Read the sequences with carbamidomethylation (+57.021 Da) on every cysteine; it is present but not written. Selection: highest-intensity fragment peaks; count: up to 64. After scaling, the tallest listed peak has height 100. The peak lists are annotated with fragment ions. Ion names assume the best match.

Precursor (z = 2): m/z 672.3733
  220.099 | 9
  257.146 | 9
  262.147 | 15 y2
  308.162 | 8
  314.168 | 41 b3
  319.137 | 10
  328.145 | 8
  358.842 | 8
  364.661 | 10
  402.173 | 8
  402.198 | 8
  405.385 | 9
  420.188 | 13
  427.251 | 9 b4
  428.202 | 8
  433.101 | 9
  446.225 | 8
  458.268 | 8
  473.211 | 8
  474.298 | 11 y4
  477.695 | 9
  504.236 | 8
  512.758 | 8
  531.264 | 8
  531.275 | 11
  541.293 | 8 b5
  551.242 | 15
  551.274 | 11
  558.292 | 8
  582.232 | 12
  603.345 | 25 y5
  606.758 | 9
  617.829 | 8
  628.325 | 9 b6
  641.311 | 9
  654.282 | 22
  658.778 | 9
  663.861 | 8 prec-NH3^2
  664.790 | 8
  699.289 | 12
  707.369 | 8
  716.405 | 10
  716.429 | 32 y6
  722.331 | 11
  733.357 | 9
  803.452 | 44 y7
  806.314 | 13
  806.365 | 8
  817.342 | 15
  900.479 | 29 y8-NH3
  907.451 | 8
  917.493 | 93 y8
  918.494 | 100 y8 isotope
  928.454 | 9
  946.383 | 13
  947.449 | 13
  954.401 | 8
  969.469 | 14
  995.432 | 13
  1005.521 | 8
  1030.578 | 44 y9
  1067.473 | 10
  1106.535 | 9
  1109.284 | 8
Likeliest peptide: VDVINSIEIVSR
How sure: 99%
Mods: none
Molecular formula: C58H102N16O20
Theoretical neutral mass: 1342.7456 Da
Precursor error: -10.1 ppm
Matched intensity: 49%
Backbone bonds with an ion: 7 of 11
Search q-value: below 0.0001
Neutral mass: 1342.732 Da

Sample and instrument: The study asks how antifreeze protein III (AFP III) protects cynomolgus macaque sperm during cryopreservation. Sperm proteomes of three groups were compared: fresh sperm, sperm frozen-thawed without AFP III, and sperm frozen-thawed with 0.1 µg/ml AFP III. Experimental condition: organism: Macaca fascicularis; material: sperm. Protease: trypsin. Data acquired on timsTOF Pro.